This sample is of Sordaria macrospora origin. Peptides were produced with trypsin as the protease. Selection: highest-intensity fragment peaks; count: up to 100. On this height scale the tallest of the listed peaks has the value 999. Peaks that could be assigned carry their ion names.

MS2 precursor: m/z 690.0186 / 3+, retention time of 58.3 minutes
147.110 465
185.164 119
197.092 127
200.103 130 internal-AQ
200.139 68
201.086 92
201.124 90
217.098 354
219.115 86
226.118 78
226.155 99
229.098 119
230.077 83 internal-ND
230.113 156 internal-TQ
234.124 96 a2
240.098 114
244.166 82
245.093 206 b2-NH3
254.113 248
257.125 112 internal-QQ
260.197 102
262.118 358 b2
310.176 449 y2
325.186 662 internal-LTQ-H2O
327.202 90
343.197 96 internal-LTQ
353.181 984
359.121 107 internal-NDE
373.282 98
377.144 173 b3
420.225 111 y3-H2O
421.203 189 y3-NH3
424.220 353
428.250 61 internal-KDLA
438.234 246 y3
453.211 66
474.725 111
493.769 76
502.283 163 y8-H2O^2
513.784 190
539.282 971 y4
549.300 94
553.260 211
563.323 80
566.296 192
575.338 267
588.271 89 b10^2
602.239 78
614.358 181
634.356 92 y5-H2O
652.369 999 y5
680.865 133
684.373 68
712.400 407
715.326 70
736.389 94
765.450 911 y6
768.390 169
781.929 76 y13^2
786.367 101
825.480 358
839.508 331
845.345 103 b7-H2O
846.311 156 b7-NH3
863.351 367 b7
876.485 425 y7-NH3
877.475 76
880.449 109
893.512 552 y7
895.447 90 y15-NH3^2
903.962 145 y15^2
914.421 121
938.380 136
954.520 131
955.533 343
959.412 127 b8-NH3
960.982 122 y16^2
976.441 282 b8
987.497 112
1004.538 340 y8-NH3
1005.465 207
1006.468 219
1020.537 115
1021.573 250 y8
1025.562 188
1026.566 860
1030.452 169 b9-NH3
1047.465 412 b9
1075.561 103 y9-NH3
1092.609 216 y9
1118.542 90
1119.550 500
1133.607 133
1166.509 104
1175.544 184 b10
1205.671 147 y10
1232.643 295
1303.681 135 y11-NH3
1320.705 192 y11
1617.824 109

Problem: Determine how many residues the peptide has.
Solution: Number of residues: 17.

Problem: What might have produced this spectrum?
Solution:
* FNDENKDLAQQLLTQYK: firm